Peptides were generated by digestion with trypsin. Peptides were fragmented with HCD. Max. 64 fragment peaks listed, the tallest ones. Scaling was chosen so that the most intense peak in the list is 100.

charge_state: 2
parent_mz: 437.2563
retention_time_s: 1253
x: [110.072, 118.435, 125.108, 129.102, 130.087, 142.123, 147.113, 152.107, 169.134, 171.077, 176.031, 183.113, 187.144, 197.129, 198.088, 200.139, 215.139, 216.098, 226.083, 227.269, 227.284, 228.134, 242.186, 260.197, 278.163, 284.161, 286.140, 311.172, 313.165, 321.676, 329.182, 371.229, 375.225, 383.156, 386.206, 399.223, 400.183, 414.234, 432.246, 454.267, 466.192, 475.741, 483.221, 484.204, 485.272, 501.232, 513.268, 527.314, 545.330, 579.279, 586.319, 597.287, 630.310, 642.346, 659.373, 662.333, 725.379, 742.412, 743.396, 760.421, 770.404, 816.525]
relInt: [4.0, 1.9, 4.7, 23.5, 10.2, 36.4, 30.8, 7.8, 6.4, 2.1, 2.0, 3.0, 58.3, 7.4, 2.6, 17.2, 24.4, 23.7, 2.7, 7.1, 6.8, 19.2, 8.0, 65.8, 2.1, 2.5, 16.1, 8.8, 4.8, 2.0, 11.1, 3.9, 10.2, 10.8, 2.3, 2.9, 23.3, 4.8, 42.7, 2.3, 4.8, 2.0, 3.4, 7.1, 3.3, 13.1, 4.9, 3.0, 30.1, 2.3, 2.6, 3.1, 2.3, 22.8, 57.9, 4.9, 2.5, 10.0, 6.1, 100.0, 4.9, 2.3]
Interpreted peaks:
129.10,y1-H2O
130.09,y1-NH3
147.11,y1
187.14,a2
197.13,b2-H2O
198.09,int(TN-H2O)
200.14,int(NL-CO)
215.14,b2
216.10,int(TN)
228.13,int(NL)
242.19,y2-H2O
260.20,y2
286.14,int(LGD)
311.17,b3-H2O
321.68,y6-NH3++
329.18,b3
375.23,y3
386.21,int(TNLG)
399.22,int(LGDL)
400.18,int(NLGD)
414.23,y4-H2O
432.25,y4
527.31,y5-H2O
545.33,y5
597.29,b6-NH3
642.35,y6-NH3
659.37,y6
742.41,y7-H2O
743.40,y7-NH3
760.42,y7
Proposed peptide: ITNLGDLK
How sure: 0.99
Other possibilities: -
Molecular formula: C38H68N10O13 | Calculated monoisotopic mass: 872.4967 Da | Backbone bonds with an ion: 7 of 7